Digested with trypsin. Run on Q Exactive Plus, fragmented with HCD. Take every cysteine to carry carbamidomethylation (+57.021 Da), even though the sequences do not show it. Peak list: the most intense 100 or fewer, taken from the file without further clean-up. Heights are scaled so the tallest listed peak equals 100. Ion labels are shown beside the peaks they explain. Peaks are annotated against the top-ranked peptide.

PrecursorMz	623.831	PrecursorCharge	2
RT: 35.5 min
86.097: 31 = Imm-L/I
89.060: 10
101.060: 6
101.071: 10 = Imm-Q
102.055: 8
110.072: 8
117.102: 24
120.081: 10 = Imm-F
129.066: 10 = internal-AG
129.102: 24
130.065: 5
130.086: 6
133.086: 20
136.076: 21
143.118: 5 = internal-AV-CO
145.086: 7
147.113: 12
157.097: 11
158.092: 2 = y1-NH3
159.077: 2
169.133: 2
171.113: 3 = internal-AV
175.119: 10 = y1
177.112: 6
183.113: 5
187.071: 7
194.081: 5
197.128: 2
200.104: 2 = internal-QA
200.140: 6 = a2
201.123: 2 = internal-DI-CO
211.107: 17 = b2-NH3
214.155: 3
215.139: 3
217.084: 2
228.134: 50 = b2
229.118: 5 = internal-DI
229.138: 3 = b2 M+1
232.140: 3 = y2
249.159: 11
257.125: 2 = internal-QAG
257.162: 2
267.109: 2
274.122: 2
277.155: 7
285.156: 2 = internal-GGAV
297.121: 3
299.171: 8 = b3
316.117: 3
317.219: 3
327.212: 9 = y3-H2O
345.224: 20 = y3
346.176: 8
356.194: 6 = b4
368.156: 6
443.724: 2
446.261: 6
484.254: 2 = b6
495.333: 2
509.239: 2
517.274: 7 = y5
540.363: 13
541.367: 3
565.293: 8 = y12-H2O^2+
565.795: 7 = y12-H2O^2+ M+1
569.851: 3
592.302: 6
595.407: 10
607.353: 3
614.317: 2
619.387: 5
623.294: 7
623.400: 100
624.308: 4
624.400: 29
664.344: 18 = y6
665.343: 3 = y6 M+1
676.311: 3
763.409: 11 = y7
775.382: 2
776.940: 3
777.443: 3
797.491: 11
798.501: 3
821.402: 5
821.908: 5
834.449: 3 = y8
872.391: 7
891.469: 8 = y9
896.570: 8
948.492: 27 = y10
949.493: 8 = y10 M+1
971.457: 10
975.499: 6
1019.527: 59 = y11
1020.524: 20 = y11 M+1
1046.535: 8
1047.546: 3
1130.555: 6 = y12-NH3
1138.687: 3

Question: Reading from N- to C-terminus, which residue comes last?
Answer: It is arginine (R).

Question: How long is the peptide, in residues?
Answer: It contains 13 residues.

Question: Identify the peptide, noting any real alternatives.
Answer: {"VQAGGAVFGDIGR": 0.99}

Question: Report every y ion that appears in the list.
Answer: y1, y2, y3, y5, y6, y7, y8, y9, y10 and y11.

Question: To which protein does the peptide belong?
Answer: Putative auto-transporter adhesin head GIN domain-containing protein (CCNA_01303, A0A0H3C707), residues 116 to 128.

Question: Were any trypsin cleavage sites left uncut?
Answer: Zero missed sites.

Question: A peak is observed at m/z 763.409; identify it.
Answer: Assignment for m/z 763.409: y7, i.e. the last 7 residues (VFGDIGR), charge 1+.